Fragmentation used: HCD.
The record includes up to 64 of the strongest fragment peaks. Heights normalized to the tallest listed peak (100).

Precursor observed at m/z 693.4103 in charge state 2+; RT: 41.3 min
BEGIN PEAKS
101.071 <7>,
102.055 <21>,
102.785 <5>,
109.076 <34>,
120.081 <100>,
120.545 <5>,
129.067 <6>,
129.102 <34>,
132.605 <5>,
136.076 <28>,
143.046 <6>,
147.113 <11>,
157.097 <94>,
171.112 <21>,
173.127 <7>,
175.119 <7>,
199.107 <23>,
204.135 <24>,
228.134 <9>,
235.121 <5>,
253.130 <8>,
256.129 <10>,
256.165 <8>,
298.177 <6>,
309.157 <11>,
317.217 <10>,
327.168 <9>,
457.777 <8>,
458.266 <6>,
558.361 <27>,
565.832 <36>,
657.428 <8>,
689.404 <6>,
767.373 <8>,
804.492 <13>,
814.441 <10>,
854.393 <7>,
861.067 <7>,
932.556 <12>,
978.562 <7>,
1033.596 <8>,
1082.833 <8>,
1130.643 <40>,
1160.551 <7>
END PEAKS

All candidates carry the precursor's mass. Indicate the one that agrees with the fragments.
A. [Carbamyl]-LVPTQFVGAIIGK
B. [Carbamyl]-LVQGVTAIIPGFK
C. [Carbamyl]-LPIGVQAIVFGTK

(A)
Matched b and y ions by option: 12 for A, 5 for B and 2 for C.

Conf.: 99%
Assignments: 101.071: Imm-Q, 120.081: Imm-F, 129.067: internal GA, 129.102: a1, 147.113: y1, 157.097: b1, 171.112: internal IG, 199.107: internal PT, 204.135: y2, 228.134: internal VGA, 256.165: b2, 298.177: internal VPT, 309.157: internal PTQ-H2O, 317.217: y3, 327.168: internal PTQ, 458.266: y9-NH3^2, 558.361: y6, 565.832: y11^2, 657.428: y7, 804.492: y8, 932.556: y9, 1033.596: y10, 1130.643: y11